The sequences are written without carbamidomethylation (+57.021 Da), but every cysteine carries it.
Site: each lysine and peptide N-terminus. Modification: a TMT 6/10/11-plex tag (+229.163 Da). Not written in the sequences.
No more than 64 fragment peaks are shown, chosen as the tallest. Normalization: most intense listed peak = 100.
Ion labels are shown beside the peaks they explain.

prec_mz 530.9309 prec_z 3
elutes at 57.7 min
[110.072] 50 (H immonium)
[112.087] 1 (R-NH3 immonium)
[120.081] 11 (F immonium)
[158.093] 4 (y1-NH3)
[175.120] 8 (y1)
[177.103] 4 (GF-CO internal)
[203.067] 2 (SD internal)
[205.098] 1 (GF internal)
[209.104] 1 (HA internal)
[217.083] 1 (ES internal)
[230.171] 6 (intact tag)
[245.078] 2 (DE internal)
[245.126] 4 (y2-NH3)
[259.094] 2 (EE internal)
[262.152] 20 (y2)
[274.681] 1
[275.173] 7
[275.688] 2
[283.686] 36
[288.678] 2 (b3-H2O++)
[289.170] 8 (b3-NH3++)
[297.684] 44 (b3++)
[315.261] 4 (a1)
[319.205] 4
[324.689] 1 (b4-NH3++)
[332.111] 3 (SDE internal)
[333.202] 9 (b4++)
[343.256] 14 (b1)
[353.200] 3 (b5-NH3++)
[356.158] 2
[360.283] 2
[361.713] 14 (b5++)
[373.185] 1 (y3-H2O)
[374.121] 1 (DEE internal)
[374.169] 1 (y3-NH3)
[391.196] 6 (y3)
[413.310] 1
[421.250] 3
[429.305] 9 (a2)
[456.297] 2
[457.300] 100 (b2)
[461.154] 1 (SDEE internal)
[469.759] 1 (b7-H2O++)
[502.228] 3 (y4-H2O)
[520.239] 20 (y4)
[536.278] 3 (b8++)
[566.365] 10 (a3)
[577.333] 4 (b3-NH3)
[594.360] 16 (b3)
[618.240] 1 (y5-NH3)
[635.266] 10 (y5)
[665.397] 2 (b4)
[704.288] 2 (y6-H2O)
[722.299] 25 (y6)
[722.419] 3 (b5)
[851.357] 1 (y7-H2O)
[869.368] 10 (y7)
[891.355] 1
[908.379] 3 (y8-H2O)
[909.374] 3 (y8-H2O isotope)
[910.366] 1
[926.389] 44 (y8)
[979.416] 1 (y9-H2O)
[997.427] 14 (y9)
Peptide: LNHAGFSDEESR
Match confidence: very high
Other candidates: n/a
PTMs: only the fixed ones; Chemical formula: C64[13C]4H104N19[15N]O24; Mass error: +4.5 ppm; Share of listed intensity explained: 89%; Backbone bonds with an ion: 11 of 11; Species: Desulfitobacterium hafniense

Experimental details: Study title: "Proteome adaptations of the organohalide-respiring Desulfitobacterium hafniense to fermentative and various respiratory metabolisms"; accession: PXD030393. The origin of the sample is Desulfitobacterium hafniense DCB-2. Sample details: strain: DCB-2; material: cells; extract: OFF-Gel peptide fraction; fraction: 03. Cleaved with trypsin. These are HCD spectra acquired on Orbitrap Fusion Lumos.